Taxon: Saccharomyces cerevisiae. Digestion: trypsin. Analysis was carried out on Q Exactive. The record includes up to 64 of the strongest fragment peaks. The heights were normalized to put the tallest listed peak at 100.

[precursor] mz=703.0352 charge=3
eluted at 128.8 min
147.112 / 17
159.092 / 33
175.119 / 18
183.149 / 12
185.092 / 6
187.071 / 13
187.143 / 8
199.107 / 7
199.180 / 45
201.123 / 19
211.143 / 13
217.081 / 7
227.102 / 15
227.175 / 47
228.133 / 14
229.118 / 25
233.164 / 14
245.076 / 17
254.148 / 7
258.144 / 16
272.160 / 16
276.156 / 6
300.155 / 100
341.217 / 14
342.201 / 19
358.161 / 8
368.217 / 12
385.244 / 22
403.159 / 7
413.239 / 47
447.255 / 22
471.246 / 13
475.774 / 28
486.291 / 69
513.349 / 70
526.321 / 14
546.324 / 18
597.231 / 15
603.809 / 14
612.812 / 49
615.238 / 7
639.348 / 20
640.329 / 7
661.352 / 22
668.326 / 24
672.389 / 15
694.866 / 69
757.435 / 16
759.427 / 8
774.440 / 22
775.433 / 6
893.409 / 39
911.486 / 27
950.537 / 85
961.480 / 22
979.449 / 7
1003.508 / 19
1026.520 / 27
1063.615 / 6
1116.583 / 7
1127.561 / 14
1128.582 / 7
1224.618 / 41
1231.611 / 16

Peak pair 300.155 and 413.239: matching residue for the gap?
The two peaks differ by 113.084; this matches leucine or isoleucine (L/I), residue mass 113.084.

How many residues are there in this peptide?
19 amino acid residues.

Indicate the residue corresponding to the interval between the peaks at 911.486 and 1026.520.
gap=115.034; residue=asparagine (N) with deamidation; residue mass=115.027

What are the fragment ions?
147.112	y_1 +K
447.255	y_4 +SNV
546.324	y_5 +V
661.352	y_6 +D
774.440	y_7 +L
911.486	y_8 +H
1026.520	y_9 +N[Deamidated]
1127.561	y_10 +T
1224.618	y_11 +P
612.812	y_11++
187.071	b_2 +AD
300.155	b_3 +I
413.239	b_4 +L
526.321	b_5 +L
603.809	y_11-H2O++
668.326	y_12-H2O++
272.160	a_3
385.244	a_4
342.201	DIL internal
358.161	LDE internal
471.246	LLDE internal

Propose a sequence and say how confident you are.
ADILLLDEPTN[Deamidated]HLDVSNVK
Probability: 99%